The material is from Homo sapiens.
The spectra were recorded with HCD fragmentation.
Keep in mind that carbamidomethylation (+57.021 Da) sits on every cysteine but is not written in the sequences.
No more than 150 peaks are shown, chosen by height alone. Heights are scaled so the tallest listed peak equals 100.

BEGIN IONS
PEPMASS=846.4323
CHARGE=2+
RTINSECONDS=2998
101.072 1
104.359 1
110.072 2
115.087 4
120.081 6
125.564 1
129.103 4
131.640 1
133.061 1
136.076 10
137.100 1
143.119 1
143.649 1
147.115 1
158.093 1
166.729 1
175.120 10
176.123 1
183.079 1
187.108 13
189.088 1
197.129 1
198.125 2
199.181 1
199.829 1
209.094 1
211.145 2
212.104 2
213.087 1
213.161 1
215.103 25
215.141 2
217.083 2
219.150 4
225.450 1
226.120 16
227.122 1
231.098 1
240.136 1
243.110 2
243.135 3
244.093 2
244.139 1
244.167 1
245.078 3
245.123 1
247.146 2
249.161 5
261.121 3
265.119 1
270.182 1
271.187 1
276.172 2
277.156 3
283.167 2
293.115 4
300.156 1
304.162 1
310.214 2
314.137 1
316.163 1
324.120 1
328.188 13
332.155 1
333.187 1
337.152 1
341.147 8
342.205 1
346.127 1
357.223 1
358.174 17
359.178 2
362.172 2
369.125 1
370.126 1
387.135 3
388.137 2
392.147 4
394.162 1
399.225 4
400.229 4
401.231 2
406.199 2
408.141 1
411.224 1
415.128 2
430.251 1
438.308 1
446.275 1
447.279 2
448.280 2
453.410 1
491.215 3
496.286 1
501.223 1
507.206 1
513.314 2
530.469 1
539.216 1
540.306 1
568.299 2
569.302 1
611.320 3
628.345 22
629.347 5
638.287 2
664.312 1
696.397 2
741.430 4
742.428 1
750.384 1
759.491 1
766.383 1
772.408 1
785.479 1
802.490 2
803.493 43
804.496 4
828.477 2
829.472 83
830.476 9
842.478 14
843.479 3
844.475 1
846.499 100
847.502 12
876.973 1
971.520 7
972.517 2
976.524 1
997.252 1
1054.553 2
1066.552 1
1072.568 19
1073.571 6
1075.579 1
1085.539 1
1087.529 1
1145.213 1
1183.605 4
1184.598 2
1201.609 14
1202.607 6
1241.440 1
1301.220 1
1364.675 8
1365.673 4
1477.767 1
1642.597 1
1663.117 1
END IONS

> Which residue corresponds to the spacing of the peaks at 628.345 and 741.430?
Between the peaks lies a gap of 113.085, matching leucine or isoleucine (L/I), for which the residue mass is 113.084.

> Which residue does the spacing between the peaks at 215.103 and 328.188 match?
It works out to 113.085, which fits leucine or isoleucine (L/I) (residue mass 113.084).

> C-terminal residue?
R (arginine).

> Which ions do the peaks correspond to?
175.120: y1
304.162: y2
628.345: y5
741.430: y6
842.478: y7
971.520: y8
1072.568: y9
1201.609: y10
1364.675: y11
1477.767: y12
215.103: b2
328.188: b3
158.093: y1-NH3
611.320: y5-NH3
1054.553: y9-H2O
1183.605: y10-H2O
187.108: a2
394.162: internal YET
406.199: internal LYE
136.076: imm Y
176.123: y1+i
629.347: y5+i
742.428: y6+i
843.479: y7+i
844.475: y7+2i
972.517: y8+i
1073.571: y9+i
1184.598: y10-H2O+i
1202.607: y10+i
1365.673: y11+i

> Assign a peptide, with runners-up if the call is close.
DVLYETETLPNLER
ID confidence: 99%
Other contenders: none close

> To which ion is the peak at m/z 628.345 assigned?
The signal at m/z 628.345 corresponds to y5, namely the last 5 residues (PNLER), charge 1+.